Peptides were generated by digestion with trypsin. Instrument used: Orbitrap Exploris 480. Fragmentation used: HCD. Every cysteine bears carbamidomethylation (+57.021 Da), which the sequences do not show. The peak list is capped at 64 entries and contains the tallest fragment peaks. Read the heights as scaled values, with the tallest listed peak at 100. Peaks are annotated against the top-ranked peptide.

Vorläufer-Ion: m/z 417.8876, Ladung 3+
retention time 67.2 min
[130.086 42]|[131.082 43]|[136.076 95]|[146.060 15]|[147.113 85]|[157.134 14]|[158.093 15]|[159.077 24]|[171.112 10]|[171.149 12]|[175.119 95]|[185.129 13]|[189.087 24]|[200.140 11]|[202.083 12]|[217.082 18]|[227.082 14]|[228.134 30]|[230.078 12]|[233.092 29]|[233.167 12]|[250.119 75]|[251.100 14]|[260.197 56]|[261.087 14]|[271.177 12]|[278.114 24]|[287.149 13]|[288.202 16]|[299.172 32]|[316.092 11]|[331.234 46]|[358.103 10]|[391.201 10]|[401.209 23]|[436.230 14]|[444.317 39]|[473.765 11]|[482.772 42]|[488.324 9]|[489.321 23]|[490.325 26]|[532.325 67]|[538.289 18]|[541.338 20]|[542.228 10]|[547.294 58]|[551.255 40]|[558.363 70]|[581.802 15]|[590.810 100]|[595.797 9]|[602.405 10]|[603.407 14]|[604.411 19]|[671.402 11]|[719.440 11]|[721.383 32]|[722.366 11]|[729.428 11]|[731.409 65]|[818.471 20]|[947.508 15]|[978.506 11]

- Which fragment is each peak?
  590.810 y9^2, 175.119 y1, 532.325 y4, 547.294 y8^2, 131.082 a2, 482.772 y7^2, 159.077 b2, 818.471 y6-17, 538.289 y8-18^2, 288.202 y2, 158.093 y1-17, 581.802 y9-18^2, 947.508 y7-17, 271.177 y2-17, 473.765 y7-18^2, 671.402 y5-17

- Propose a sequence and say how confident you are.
  ASEEFRPFIR
Probability correct: 99%
Alternative assignments: none in contention

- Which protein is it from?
  Protein RER1 (A0A8R1WIH0), residues 105 to 114.

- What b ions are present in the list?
  b2.

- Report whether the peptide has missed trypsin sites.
  No missed cleavages.